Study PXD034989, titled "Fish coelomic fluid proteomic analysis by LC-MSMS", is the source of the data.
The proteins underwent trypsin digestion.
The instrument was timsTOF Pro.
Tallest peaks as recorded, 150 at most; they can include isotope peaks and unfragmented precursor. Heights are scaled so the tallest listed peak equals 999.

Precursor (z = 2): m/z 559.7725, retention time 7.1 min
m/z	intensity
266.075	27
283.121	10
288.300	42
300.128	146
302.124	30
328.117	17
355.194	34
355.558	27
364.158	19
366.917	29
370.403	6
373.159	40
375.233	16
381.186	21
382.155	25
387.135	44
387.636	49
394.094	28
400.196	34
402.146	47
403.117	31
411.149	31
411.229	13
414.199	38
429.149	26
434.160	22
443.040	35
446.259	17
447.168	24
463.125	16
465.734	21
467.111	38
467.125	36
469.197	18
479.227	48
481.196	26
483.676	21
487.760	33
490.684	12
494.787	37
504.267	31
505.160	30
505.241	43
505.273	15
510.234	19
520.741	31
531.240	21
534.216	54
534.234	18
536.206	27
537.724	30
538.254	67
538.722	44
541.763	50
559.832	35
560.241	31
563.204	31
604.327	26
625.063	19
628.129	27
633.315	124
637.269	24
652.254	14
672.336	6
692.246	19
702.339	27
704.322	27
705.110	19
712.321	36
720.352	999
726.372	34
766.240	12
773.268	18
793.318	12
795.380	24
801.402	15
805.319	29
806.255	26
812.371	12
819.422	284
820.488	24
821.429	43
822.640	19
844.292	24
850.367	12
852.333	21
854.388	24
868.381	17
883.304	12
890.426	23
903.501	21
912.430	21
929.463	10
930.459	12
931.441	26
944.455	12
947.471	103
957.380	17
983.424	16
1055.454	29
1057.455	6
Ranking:
1. GNQVSEETVR | 99%
Modifications: none; Molecular formula: C44H75N15O19; Theoretical neutral mass: 1117.5364 Da; Precursor error: -5.3 ppm; Intensity explained: 45%; Stretches of unproven order: G1-N2, T8-R10
Peak assignments:
b3: 300.128
y3: 375.233
b4-H2O: 381.186
internal SEET: 447.168
y8-NH3 2+: 465.734
b5-NH3: 469.197
y4: 504.267
y4 isotope: 505.273
y5: 633.315
y6-H2O: 702.339
y6: 720.352
y7-H2O: 801.402
y7: 819.422
y8-H2O: 929.463
y8-NH3: 930.459
y8: 947.471